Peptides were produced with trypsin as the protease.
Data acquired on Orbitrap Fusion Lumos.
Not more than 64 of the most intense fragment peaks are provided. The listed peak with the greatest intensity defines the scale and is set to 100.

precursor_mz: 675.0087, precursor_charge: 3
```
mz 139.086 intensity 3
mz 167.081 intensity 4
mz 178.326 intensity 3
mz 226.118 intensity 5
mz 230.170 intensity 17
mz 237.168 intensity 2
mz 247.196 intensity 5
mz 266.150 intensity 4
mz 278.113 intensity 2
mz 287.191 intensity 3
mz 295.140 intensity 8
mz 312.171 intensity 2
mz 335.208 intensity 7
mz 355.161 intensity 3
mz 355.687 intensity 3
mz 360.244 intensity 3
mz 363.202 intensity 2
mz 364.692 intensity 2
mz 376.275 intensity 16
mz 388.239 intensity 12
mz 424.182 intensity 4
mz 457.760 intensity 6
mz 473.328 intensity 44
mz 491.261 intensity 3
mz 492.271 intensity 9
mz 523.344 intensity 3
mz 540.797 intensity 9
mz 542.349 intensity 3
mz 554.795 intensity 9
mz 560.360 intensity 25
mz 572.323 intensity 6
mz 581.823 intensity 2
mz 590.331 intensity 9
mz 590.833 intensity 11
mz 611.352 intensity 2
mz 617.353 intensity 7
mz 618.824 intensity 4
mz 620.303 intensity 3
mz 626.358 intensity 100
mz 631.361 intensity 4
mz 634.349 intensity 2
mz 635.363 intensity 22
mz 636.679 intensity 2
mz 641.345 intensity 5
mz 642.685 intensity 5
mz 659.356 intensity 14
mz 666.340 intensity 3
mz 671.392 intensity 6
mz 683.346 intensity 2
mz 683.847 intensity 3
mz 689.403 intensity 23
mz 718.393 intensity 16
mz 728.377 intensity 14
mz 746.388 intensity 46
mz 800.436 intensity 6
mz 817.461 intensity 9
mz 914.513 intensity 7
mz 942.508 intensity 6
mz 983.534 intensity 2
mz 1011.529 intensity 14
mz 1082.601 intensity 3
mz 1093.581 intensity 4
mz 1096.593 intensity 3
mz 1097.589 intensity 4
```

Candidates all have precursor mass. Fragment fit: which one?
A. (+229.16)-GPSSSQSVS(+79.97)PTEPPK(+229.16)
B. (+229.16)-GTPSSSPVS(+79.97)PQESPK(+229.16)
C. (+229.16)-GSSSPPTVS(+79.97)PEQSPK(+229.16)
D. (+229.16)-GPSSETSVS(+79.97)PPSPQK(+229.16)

B ((+229.16)-GTPSSSPVS(+79.97)PQESPK(+229.16)). Ion matches (b and y): 4 for A, 14 for B, 9 for C and 2 for D.

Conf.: 0.99
What each peak is: 376.275 y1; 473.328 y2; 237.168 y2 2+; 560.360 y3; 689.403 y4; 817.461 y5; 914.513 y6; 457.760 y6 2+; 287.191 b1; 388.239 b2; 572.323 b4; 659.356 b5; 746.388 b6; 942.508 b8; 542.349 y3-H2O; 671.392 y4-H2O; 800.436 y5-NH3; 983.534 y7-H3PO4; 492.271 y7-H3PO4 2+; 1082.601 y8-H3PO4; 590.331 y9-H3PO4 2+; 641.345 b5-H2O; 728.377 b6-H2O; 1011.529 b9-H3PO4; 360.244 a2; 631.361 a5; 718.393 a6; 226.118 PQ internal; 355.161 PQE internal; 230.170 tag ion; 590.833 y9-H3PO4 2+ isotope